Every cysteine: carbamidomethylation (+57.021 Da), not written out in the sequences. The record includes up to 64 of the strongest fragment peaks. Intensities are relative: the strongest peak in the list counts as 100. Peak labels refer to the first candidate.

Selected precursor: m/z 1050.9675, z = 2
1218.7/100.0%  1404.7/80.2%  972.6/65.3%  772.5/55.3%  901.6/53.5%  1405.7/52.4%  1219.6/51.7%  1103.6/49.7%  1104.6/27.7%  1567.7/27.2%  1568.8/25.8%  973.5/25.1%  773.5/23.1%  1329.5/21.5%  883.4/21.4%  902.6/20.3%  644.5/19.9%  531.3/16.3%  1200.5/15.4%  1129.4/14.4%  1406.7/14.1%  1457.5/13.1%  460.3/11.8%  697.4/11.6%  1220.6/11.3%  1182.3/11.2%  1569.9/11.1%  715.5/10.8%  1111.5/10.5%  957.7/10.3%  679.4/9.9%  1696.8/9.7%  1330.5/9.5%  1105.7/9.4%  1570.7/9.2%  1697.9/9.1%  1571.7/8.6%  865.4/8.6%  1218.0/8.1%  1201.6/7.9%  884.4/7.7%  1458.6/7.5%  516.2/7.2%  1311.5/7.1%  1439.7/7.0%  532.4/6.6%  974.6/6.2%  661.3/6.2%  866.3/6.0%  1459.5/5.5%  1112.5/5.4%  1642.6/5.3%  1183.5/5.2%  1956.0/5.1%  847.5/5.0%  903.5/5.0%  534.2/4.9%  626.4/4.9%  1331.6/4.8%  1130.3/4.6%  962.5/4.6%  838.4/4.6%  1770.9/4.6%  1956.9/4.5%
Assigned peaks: 460.3 -> y4; 531.3 -> y5 +A; 644.5 -> y6 +L; 715.5 -> y7 +A; 772.5 -> y8 +G; 901.6 -> y9 +E; 972.6 -> y10 +A; 1103.6 -> y11 +M; 1218.7 -> y12 +D; 1404.7 -> y13 +W; 1567.7 -> y14 +Y; 1696.8 -> y15 +E; 534.2 -> b5; 697.4 -> b6 +Y; 883.4 -> b7 +W; 1129.4 -> b9 +DM; 1200.5 -> b10 +A; 1329.5 -> b11 +E; 1457.5 -> b13 +GA; 1770.9 -> b16 +LAE; 626.4 -> y6-H2O; 516.2 -> b5-H2O; 679.4 -> b6-H2O; 865.4 -> b7-H2O; 1111.5 -> b9-H2O; 1311.5 -> b11-H2O; 1439.7 -> b13-H2O; 532.4 -> y5 iso1; 773.5 -> y8 iso1; 902.6 -> y9 iso1; 973.5 -> y10 iso1; 1104.6 -> y11 iso1; 1130.3 -> b9 iso1; 1219.6 -> y12 iso1; 1330.5 -> b11 iso1; 1405.7 -> y13 iso1; 1458.6 -> b13 iso1; 1568.8 -> y14 iso1; 1697.9 -> y15 iso1
Interpretation: MGSEEYWDMAEGALAEALK
P(correct): 0.99
Calculated mass: 2099.9180 Da
Precursor error: +1.2 ppm
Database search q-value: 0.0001
Source protein: Threonine--tRNA ligase (thrS, Q6MML0)
Residues: 436-454
Protein's organism: Bdellovibrio bacteriovorus
Measured neutral mass: 2099.920 Da

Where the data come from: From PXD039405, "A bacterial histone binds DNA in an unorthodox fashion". Experimental condition: organism: Bdellovibrio bacteriovorus; material: cells; extract: sucrose gradient top fraction (soluble cytosolic proteins); method: LTQ Orbitrap Velos, CID, 120 min stepped gradient. Enzymatic digestion was performed using trypsin. Fragmented by CID. Fragment m/z values are accurate only to about 0.5.